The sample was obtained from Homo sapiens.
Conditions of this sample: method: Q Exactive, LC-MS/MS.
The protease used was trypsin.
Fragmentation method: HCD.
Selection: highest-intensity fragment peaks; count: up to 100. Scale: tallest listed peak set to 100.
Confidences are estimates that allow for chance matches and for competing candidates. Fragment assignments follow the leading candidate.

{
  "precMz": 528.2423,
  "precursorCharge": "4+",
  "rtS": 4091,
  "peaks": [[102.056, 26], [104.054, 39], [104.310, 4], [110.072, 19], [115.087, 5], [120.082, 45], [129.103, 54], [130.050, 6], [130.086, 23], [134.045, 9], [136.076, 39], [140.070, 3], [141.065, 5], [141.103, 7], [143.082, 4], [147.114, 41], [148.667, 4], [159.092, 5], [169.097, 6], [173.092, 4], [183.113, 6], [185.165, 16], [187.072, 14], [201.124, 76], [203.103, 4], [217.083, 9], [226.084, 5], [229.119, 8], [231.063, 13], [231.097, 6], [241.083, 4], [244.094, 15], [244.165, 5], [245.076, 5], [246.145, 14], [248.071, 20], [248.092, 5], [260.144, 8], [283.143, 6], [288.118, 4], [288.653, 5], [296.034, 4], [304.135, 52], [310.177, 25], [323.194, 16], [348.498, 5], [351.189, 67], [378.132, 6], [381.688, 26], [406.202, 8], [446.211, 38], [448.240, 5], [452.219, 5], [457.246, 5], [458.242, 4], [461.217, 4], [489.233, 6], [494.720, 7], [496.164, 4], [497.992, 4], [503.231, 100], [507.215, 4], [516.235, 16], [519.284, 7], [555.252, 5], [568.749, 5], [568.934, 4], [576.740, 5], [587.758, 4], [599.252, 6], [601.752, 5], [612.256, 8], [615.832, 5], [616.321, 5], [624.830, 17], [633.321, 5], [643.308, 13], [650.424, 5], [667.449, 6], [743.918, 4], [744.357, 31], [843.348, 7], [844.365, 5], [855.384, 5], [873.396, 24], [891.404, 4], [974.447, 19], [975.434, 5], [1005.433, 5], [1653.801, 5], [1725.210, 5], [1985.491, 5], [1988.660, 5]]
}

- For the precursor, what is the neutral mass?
  2108.940 Da, i.e. (m/z − 1.00728) × 4.

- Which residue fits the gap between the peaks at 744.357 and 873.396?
  Gap 129.039: glutamate (E), residue mass 129.043.

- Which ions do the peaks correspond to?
  b10++ 503.231
b3+ 351.189
y1-H2O+ 129.103
imm(F) 120.082
y1+ 147.114
imm(M) 104.054
imm(Y) 136.076
b9++ 446.211
y6+ 744.357
imm(E) 102.056
b8++ 381.688
y2+ 310.177
y7+ 873.396
y1-NH3+ 130.086
y8+ 974.447
imm(H) 110.072
a3+ 323.194
int. EN 244.094
int. GE 187.072
y5+ 643.308
int. TD 217.083
b5++ 260.144
int. PA-CO 141.103
b10-NH3++ 494.720
b5+ 519.284
int. TE 231.097
int. PA 169.097
b11++ 568.749
y3+ 457.246
b4+ 448.240
b7+ 633.321
b6++ 288.653
b10+ 1005.433
int. EN-H2O 226.084
y7-H2O+ 855.384
y10-NH3++ 601.752
int. TE-CO 203.103
int. TDA 288.118
b9+ 891.404

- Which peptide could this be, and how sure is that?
  1. RGHPAGGEENMTETDAFYK 0.99